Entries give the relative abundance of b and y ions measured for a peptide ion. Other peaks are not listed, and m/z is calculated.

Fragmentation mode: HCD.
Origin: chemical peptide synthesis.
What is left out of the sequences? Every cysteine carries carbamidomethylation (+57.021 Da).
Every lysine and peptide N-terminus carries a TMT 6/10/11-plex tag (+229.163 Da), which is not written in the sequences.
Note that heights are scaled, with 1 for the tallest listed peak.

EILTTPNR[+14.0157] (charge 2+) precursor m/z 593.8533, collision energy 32
189.1346: 0.86 = y(1)
359.2128: 1.00 = b(1)
400.2303: 0.19 = y(3)
472.2969: 0.57 = b(2)
501.2780: 0.08 = y(4)
602.3256: 0.40 = y(5)
686.4286: 0.51 = b(4)
715.4097: 0.46 = y(6)
787.4763: 0.78 = b(5)
828.4938: 0.45 = y(7)
998.5720: 0.41 = b(7)

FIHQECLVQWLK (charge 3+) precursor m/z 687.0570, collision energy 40
314.1944: 0.24 = b(3) 2+
376.2757: 0.98 = y(1)
377.2386: 0.38 = b(1)
378.2237: 0.91 = b(4) 2+
442.7450: 1.00 = b(5) 2+
489.3598: 0.81 = y(2)
490.3227: 0.70 = b(2)
522.7604: 0.84 = b(6) 2+
579.3024: 0.11 = b(7) 2+
627.3816: 0.98 = b(3)
628.8366: 0.03 = b(8) 2+
675.4391: 0.56 = y(3)
755.4402: 0.16 = b(4)
803.4977: 0.27 = y(4)
884.4828: 0.16 = b(5)
902.5661: 0.12 = y(5)
1015.6501: 0.02 = y(6)
1044.5134: 0.10 = b(6)
1157.5975: 0.05 = b(7)
1256.6659: 0.03 = b(8)

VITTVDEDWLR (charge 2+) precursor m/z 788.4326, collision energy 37
175.1190: 0.50 = y(1)
288.2030: 0.07 = y(2)
329.2386: 0.71 = b(1)
417.1931: 0.02 = y(6) 2+
442.3227: 0.34 = b(2)
474.2823: 1.00 = y(3)
543.3704: 0.17 = b(3)
589.3093: 0.16 = y(4)
644.4180: 0.19 = b(4)
718.3519: 0.52 = y(5)
743.4865: 0.13 = b(5)
833.3788: 0.07 = y(6)
858.5134: 0.33 = b(6)
932.4472: 0.06 = y(7)
987.5560: 0.08 = b(7)
1033.4949: 0.10 = y(8)
1102.5829: 0.52 = b(8)
1134.5426: 0.24 = y(9)
1247.6266: 0.35 = y(10)
1288.6622: 0.05 = b(9)
1401.7463: 0.06 = b(10)

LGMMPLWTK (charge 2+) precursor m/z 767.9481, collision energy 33
343.2543: 0.35 = b(1)
376.2757: 0.31 = y(1)
400.2757: 0.19 = b(2)
477.3234: 0.35 = y(2)
531.3162: 0.64 = b(3)
662.3567: 0.82 = b(4)
663.4027: 0.35 = y(3)
776.4868: 0.07 = y(4)
872.4935: 0.24 = b(6)
873.5396: 1.00 = y(5)
1004.5800: 0.18 = y(6)
1058.5729: 0.14 = b(7)
1135.6205: 0.05 = y(7)
1159.6205: 0.07 = b(8)
1192.6420: 0.28 = y(8)